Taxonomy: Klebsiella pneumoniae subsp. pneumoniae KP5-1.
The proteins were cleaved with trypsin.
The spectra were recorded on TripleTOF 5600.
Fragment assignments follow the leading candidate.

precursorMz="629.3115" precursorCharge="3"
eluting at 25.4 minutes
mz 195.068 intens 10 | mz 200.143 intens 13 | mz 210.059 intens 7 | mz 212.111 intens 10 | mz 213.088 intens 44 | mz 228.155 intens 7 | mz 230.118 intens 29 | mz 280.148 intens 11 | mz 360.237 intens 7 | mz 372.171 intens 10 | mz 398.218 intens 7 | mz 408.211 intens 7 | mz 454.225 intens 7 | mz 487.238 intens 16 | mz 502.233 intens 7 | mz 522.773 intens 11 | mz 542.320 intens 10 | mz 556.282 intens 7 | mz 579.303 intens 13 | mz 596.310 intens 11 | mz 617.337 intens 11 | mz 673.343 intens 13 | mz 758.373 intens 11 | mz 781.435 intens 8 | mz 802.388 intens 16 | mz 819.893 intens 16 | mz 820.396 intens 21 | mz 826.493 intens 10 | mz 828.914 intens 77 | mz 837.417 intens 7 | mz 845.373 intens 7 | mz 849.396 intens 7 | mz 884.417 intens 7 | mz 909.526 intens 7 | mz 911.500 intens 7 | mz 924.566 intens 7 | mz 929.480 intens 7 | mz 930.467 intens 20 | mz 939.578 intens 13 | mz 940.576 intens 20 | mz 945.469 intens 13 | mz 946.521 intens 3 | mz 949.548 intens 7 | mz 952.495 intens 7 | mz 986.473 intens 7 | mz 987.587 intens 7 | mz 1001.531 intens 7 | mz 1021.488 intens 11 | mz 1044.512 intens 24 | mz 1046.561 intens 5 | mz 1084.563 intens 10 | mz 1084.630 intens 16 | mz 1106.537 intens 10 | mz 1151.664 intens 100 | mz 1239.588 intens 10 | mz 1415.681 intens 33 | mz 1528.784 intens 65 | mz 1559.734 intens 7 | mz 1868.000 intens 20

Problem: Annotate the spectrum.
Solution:
- 673.343: y5
- 802.388: y6 +E
- 930.467: y7 +K
- 1044.512: y8 +N
- 522.773: y8(2+)
- 579.303: y9(2+) +L
- 1415.681: y11 +EE
- 1528.784: y12 +I
- 828.914: y13(2+) +Q
- 230.118: b2 +TQ
- 1084.563: b9
- 819.893: y13-H2O(2+)
- 820.396: y13-NH3(2+)
- 884.417: y14-NH3(2+)
- 212.111: b2-H2O
- 213.088: b2-NH3
- 454.225: b4-NH3
- 372.171: int. IEE

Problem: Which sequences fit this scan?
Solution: TQQIEELNKEWTNPR (firm)